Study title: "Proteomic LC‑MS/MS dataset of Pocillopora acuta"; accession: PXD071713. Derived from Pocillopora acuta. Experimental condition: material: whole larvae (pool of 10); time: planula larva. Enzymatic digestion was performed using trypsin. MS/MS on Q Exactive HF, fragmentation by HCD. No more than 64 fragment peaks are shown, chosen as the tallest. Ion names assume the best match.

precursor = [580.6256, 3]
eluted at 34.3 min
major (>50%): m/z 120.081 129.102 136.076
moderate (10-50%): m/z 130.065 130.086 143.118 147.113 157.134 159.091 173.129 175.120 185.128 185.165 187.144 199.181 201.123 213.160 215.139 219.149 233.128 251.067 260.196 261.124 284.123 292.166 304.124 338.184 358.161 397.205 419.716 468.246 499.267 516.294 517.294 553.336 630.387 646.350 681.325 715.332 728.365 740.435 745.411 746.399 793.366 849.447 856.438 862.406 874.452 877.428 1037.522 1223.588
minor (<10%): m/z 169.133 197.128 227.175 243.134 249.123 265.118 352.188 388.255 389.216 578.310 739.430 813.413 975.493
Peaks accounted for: 147.113 = y1 +K, 260.196 = y2 +I, 388.255 = y3 +Q, 517.294 = y4 +E, 630.387 = y5 +L, 745.411 = y6 +D, 874.452 = y7 +E, 1037.522 = y8 +Y, 261.124 = b2 +PY, 389.216 = b3 +K, 352.188 = b5²⁺ +QW, 1223.588 = b9, 129.102 = y1-H2O, 130.086 = y1-NH3, 856.438 = y7-H2O, 499.267 = b4-H2O, 233.128 = a2, 358.161 = int(EDL), 136.076 = Y immonium, 159.091 = W immonium
Best hit: PYKQWYEDLEQIK
Probability correct: 99%
Molecular formula: C82H118N18O24 | Calculated mass: 1738.8566 Da | Intensity explained: 43% | Stretches of unproven order: P1-Y2, Q4-W5